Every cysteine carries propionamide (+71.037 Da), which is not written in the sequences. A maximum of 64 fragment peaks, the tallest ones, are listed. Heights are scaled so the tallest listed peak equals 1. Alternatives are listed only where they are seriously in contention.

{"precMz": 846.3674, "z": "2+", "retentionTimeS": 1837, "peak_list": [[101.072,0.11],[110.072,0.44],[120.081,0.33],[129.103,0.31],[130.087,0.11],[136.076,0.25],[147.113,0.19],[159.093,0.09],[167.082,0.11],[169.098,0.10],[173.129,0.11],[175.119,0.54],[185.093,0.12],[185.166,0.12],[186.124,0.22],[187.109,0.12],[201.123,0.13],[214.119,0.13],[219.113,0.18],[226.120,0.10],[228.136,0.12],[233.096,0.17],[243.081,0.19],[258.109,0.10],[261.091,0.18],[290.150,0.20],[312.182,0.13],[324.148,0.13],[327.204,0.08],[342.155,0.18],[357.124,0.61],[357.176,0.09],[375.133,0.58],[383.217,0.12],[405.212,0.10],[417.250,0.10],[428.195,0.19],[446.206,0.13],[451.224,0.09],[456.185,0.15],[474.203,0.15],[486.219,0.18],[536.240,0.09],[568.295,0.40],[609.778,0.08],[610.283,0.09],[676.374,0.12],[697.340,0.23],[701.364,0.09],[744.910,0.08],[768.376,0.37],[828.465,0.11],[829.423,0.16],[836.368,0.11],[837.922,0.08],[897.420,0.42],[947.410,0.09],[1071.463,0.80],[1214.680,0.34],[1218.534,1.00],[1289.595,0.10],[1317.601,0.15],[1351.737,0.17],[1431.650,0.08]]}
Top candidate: EMNVFCEAEGQAHR
Assignment confidence: 99%
Modified residues: only the fixed ones; Molecular formula: C69H106N22O24S2; Calculated monoisotopic mass: 1690.7192 Da; Precursor error: +0.6 ppm; Share of listed intensity explained: 61%; Bond coverage: 11 of 13; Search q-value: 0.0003
Peak assignments: 175.12 (y(1) +R), 312.18 (y(2) +H), 383.22 (y(3) +A), 568.30 (y(5) +GQ), 697.34 (y(6) +E), 768.38 (y(7) +A), 897.42 (y(8) +E), 1071.46 (y(9) +C), 536.24 (y(9) 2+), 1218.53 (y(10) +F), 609.78 (y(10) 2+), 1317.60 (y(11) +V), 1431.65 (y(12) +N), 261.09 (b(2) +EM), 375.13 (b(3) +N), 474.20 (b(4) +V), 243.08 (b(2)-H2O), 357.12 (b(3)-H2O), 233.10 (a(2)), 446.21 (a(4)), 186.12 (internal NV-CO), 214.12 (internal NV), 258.11 (internal AEG), 101.07 (imm(Q)), 110.07 (imm(H)), 120.08 (imm(F)), 610.28 (y(10) 2+ 13C)

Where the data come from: Digestion was done with trypsin. The measurements were made on Q Exactive.